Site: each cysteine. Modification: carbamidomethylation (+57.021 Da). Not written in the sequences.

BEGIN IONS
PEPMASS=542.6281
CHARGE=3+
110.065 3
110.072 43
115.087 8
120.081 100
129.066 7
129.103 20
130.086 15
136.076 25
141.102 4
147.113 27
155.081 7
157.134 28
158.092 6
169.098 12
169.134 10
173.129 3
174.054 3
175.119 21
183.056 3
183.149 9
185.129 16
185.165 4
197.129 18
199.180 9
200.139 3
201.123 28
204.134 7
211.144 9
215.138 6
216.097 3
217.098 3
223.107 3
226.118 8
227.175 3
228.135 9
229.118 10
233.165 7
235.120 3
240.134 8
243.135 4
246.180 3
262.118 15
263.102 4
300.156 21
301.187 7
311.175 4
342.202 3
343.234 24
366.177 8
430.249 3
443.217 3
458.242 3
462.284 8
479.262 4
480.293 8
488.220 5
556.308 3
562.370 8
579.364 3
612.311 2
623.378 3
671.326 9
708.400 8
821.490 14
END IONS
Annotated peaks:
147.11 y1 +K
246.18 y2 +V
343.23 y3 +P
480.29 y4 +H
579.36 y5 +V
708.40 y6 +E
821.49 y7 +L
185.13 b2 +LA
300.16 b3 +D
129.10 y1-H2O
130.09 y1-NH3
462.28 y4-H2O
157.13 a2
169.13 internal PV-CO
197.13 internal PV
201.12 internal DL-CO
215.14 internal LE-CO
229.12 internal DL
235.12 internal HP
243.14 internal LE
262.12 internal FN
342.20 internal LEV
366.18 internal EVH
479.26 internal LEVH
488.22 internal NMLE
110.07 immonium H
120.08 immonium F
Sequence: LADLFNMLEVHPVK 99%
PTMs: none | Elemental formula: C75H120N18O20S | Share of listed intensity explained: 66% | Backbone bonds with an ion: 9 of 13 | Measured neutral mass: 1624.862 Da | Specificity: one end was not made by the enzyme

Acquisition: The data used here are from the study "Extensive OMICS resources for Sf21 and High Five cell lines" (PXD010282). Species listed for the study: Spodoptera frugiperda and Trichoplusia ni. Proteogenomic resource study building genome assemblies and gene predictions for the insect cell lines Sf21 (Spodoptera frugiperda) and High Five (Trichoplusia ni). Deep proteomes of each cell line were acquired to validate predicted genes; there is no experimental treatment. Recorded for this sample: strain: Sf21; material: cells; extract: tryptic peptides, high pH reversed-phase prefractionated; method: MaxQuant Andromeda peak list, HCD FTMS. enzyme=trypsin. These are deconvoluted peaks, so an ion of higher charge, the precursor included, can appear at its 1+ m/z.